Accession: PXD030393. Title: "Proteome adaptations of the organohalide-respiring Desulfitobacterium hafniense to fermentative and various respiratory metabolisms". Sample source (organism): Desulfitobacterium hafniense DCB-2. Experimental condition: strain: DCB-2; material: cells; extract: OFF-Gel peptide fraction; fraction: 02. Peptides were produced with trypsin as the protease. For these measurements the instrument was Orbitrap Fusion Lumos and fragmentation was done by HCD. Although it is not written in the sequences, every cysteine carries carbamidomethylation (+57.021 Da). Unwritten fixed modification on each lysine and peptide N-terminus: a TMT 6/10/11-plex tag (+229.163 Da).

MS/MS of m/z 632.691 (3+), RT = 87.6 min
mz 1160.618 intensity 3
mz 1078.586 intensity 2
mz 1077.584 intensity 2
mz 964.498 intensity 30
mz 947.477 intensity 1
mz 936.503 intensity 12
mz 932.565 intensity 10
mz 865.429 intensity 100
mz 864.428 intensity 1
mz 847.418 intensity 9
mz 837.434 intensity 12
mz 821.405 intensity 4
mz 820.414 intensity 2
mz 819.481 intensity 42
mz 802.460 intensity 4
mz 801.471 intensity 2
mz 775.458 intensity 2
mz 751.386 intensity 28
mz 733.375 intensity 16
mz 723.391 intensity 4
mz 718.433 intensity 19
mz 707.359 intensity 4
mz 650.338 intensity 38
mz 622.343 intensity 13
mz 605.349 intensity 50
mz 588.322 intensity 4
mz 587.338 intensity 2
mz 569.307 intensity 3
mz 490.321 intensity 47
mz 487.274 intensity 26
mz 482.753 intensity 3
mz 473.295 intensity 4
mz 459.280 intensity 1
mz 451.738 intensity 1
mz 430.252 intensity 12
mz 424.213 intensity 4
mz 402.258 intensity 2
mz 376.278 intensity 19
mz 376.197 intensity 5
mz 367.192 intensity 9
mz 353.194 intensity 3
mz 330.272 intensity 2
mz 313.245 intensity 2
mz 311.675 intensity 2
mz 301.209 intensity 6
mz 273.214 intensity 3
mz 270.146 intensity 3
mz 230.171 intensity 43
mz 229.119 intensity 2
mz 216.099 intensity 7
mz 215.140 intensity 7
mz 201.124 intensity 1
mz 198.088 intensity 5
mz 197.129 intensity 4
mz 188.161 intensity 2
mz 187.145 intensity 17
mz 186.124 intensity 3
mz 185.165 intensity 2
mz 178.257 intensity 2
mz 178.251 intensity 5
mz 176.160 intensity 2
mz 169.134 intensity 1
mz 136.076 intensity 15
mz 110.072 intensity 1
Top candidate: AEGYTNVITLDNK
Confidence: very high
Mods: only the fixed ones | Monoisotopic mass: 1895.0406 Da | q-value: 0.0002 | Source protein: Rhodanese domain protein (Dhaf_1513, B8FP40) | Neutral mass: 1895.051 Da | Residues whose order the peaks leave open: none
Fragment annotation: 136.076: imm. Y, 187.145: int. IT-CO, 197.129: int. IT-H2O, 198.088: int. TN-H2O, 201.124: int. LD-CO, 215.140: int. IT, 216.099: int. TN, 229.119: int. LD, 230.171: cleaved tag, 273.214: a1+, 301.209: b1+, 376.278: y1+, 402.258: a2+, 430.252: b2+, 459.280: a3+, 473.295: y2-NH3+, 487.274: b3+, 490.321: y2+, 587.338: y3-H2O+, 588.322: y3-NH3+, 605.349: y3+, 622.343: a4+, 650.338: b4+, 718.433: y4+, 723.391: a5+, 733.375: b5-H2O+, 751.386: b5+, 801.471: y5-H2O+, 802.460: y5-NH3+, 819.481: y5+, 837.434: a6+, 847.418: b6-H2O+, 865.429: b6+, 932.565: y6+, 936.503: a7+, 947.477: b7-NH3+, 964.498: b7+, 1077.584: b8+, 1160.618: b9-H2O+